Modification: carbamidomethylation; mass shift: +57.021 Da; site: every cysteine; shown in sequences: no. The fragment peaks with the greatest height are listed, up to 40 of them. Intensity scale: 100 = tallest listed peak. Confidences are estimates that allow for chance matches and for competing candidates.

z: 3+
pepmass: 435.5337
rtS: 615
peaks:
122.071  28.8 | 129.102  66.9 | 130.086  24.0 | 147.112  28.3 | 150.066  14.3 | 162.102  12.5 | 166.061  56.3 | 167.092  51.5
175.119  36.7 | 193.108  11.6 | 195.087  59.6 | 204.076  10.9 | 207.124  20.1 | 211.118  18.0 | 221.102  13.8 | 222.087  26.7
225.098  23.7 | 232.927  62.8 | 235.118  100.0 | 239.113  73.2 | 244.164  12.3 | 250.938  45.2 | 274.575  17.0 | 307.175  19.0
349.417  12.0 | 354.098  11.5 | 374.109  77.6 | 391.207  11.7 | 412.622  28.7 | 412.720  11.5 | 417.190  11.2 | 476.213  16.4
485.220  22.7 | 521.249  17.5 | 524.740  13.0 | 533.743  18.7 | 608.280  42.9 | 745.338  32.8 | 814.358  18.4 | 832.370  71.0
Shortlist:
#1 THPHSHSSMQR: high, 99%
Modified residues: none
Chemical formula: C52H81N21O17S
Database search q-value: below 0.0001
Protein match: Protein Jade-3 (Jade3, Q6IE82)
Stretches of unproven order: T1-H2, S8-Q10
Interpreted peaks:
mz,ion
175.119,y1 +R
521.249,y4 +SMQ
608.280,y5 +S
745.338,y6 +H
832.370,y7 +S
485.220,y8 2+ +H
533.743,y9 2+ +P
239.113,b2 +TH
417.190,y3-NH3
814.358,y7-H2O
476.213,y8-H2O 2+
524.740,y9-H2O 2+
221.102,b2-H2O
211.118,a2

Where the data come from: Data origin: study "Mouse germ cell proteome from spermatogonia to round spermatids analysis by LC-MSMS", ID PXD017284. The sample was sourced from Mus musculus. Conditions of this sample: material: male germ cells; fraction: fraction 1. For digestion, trypsin was used. MS2 spectra: HCD, acquired on Q Exactive HF.